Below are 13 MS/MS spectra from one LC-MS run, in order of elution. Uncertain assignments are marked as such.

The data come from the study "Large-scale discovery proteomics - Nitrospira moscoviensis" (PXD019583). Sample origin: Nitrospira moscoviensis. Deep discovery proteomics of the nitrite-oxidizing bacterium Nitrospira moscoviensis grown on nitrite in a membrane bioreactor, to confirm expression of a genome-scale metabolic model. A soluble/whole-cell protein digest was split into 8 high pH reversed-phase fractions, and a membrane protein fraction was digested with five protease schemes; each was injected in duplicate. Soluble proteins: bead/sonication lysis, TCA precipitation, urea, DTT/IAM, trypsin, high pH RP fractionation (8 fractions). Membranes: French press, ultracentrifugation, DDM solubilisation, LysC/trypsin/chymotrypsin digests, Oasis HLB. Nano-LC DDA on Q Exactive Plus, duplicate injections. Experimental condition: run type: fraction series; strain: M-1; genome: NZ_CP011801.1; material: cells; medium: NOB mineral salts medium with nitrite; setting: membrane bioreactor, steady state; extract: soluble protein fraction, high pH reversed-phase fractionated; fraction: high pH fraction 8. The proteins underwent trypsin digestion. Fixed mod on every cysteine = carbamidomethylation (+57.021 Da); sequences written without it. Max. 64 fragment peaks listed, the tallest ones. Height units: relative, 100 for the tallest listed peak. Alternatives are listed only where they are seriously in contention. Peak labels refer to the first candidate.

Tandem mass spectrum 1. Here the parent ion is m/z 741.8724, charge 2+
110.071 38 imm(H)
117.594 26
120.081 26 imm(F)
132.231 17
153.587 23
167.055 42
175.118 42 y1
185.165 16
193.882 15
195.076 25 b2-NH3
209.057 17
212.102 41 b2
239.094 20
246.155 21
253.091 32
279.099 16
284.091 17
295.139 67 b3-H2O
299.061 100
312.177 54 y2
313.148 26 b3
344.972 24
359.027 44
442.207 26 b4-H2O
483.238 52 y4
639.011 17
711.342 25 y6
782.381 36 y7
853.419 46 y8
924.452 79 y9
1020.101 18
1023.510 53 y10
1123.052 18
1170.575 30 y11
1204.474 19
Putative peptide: NPTFVAAALN[Deamidated]GNHR, probability 95%
PTMs: deamidation on N10
Theoretical neutral mass: 1481.7375 Da
Error: -4.9 ppm
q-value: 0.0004

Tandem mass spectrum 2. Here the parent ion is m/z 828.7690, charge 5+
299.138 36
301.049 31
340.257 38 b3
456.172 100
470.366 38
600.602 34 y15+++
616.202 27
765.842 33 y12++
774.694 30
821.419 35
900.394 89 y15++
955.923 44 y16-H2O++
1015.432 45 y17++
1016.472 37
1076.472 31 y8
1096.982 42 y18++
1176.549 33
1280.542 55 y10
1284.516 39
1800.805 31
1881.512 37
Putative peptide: LLLCPENDPHSCALYYYTEPGDHIGFHYDTSYYK as its M+1 isotope, probability 60%

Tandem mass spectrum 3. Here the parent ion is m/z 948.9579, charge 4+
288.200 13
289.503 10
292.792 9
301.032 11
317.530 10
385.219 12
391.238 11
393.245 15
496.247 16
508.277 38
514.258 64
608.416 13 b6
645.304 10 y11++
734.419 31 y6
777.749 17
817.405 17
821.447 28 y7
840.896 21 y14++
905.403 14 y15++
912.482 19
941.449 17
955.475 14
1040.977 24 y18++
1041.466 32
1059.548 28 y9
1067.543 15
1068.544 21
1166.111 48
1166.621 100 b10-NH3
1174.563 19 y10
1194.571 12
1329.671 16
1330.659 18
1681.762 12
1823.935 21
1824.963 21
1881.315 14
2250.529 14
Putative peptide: GLKPVLWCTQDQTALAEAEVEYDDHTSPSIYVR as its M+1 isotope, probability 90%
PTMs: only the fixed ones
Theoretical neutral mass: 3790.8149 Da
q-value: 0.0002

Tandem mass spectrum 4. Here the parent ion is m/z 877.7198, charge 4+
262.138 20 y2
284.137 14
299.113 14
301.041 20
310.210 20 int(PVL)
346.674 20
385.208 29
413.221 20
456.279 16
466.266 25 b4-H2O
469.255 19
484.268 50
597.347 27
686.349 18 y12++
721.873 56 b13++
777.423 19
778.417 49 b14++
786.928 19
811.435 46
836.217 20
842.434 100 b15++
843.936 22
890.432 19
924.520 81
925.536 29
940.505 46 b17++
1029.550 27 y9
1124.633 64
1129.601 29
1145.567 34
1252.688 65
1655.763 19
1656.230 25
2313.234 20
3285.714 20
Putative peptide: VLDRPQGLHPAEELQPVLAAQDVLDLQAQVDK as its M+2 isotope, probability 60%

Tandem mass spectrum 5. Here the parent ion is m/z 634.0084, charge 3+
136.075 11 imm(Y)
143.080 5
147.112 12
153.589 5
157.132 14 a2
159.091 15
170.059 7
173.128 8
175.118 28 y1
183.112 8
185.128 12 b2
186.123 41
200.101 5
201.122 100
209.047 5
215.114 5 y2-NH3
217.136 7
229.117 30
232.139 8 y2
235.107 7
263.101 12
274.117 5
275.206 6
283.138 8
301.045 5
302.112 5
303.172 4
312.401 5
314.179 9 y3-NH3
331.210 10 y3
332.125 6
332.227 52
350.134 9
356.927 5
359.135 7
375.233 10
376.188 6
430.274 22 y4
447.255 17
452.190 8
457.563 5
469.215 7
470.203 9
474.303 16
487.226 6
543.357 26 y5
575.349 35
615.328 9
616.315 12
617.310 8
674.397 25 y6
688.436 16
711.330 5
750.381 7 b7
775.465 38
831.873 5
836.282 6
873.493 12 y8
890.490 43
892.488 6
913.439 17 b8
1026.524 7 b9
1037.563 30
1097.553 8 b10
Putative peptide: LAAELHDYLAQMLVVGR as its M+1 isotope, probability 99%
PTMs: none
Theoretical neutral mass: 1898.0084 Da
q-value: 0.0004

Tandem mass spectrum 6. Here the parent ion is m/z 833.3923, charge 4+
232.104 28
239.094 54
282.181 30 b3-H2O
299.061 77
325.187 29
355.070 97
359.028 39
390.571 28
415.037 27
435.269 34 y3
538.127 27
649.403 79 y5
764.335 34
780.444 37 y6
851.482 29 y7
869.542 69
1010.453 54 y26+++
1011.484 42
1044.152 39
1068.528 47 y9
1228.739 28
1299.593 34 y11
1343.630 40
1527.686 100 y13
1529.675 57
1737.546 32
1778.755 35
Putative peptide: VTVSQMGSFKEVLEEHPMCAGCAMTLFIR as its M+2 isotope, probability 80%; VTVSQ[Deamidated]MGSFKEVLEEHPMCAGCAMTLFIR as its M+1 isotope, probability 10%
Deamidation and a 13C precursor both add about 1 Da.

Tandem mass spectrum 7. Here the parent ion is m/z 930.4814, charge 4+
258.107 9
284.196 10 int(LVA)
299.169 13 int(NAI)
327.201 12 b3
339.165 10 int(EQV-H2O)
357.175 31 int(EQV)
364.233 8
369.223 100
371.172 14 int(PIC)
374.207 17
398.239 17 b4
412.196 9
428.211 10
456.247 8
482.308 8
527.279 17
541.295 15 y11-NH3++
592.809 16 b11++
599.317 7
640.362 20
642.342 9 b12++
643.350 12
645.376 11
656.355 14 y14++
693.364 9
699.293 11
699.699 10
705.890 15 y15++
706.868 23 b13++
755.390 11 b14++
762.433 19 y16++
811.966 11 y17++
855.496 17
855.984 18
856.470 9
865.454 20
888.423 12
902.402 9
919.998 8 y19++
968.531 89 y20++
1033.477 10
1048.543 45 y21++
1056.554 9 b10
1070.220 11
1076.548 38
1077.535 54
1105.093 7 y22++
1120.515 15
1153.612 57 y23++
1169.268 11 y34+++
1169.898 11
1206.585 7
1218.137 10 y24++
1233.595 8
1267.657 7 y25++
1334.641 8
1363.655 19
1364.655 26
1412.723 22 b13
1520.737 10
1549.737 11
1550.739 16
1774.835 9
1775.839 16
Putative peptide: IVNAIAAHHEQVEPICPESVLVAAAEALSAARPGAR as its M+1 isotope, probability 90%
PTMs: only the fixed ones
Theoretical neutral mass: 3716.9421 Da
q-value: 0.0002

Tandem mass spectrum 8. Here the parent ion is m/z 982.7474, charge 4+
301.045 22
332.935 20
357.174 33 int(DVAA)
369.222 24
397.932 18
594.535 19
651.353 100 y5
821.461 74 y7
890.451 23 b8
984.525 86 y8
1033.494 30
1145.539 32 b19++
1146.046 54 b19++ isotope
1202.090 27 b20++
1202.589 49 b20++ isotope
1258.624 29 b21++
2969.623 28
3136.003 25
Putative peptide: LKDVAAYEQWYQTPHAYPQLLQEAVYGLPELHR as its M+1 isotope, probability 60%

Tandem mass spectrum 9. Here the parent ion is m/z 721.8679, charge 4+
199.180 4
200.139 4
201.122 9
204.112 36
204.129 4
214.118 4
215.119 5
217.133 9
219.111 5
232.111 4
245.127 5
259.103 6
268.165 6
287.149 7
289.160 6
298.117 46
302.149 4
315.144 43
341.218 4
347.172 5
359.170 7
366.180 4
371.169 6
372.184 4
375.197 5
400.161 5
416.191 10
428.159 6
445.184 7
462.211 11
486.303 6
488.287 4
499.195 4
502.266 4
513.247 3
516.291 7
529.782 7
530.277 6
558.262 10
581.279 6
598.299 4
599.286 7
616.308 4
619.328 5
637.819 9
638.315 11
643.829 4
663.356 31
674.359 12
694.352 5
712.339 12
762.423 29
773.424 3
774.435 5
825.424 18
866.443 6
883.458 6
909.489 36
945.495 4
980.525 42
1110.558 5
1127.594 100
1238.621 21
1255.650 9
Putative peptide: unidentified

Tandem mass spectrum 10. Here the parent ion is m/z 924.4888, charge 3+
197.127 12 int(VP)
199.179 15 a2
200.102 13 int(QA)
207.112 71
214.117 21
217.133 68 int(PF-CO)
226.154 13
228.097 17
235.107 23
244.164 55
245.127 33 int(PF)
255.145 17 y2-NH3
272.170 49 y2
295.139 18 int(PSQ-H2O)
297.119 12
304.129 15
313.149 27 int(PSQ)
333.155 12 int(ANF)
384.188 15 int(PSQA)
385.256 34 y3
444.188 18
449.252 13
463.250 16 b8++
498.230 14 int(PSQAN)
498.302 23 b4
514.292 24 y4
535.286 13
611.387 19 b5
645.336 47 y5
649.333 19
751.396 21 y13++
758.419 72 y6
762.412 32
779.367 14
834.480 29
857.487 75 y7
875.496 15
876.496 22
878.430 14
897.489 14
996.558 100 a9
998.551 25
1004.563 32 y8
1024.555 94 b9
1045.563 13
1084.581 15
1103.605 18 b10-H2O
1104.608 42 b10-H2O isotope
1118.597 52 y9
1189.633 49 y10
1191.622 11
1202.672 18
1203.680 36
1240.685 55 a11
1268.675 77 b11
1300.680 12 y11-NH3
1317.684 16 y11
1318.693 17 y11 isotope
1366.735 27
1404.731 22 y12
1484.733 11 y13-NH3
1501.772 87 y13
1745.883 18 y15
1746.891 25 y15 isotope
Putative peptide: LLDRLPGCVPFPSQANFVLMELPR as its M+2 isotope, probability 99%
PTMs: only the fixed ones
Theoretical neutral mass: 2768.4506 Da
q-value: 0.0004

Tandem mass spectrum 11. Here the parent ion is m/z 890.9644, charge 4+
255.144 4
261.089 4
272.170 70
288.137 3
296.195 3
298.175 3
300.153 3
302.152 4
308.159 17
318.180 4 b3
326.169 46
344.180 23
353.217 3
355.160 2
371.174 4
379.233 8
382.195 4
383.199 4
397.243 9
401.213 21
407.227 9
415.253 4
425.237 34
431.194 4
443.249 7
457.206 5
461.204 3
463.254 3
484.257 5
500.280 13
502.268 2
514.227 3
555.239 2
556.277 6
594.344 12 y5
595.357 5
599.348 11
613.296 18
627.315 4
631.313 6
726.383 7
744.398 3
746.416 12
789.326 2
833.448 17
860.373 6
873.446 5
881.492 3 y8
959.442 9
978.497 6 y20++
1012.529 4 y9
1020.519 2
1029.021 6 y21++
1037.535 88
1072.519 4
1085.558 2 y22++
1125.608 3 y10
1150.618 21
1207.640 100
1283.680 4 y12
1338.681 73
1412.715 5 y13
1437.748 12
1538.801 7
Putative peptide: AFVPGAEAEYAAVLITGSGTAAVESALMSSIPHGKR as its M+2 isotope, probability 90%
PTMs: none
Theoretical neutral mass: 3557.8188 Da
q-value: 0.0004

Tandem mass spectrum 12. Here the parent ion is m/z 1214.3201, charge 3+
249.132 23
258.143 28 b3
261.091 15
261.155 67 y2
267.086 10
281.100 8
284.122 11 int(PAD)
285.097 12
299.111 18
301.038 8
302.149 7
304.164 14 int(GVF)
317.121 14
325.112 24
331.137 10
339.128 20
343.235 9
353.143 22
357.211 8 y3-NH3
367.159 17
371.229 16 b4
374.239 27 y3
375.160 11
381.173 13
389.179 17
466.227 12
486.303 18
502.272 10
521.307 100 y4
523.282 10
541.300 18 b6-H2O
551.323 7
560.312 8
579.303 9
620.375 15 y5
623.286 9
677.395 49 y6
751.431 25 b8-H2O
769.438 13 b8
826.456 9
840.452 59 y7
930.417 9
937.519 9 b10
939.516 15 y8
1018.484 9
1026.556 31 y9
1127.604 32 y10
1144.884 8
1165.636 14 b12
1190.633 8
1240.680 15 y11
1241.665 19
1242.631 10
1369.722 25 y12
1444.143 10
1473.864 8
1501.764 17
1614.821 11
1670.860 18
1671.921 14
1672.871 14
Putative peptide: TVGITSPLPADLSLGLGSSSVGLM[Oxidation]ELTSVYGVFLNK as its M+2 isotope, probability 90%
PTMs: oxidation on M24
Theoretical neutral mass: 3637.9165 Da
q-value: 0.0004

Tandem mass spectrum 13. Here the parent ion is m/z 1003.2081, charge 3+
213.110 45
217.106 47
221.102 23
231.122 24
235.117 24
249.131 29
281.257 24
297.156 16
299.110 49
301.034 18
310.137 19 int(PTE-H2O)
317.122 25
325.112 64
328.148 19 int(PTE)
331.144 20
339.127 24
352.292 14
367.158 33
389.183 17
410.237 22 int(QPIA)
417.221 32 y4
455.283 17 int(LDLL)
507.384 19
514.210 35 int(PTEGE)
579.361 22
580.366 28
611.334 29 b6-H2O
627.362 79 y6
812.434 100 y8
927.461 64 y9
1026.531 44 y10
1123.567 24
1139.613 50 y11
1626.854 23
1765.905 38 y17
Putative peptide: STVLDLLMGLVVPTEGEILVDGQPIAGNR as its M+1 isotope, probability 90%
PTMs: none
Theoretical neutral mass: 3005.6107 Da
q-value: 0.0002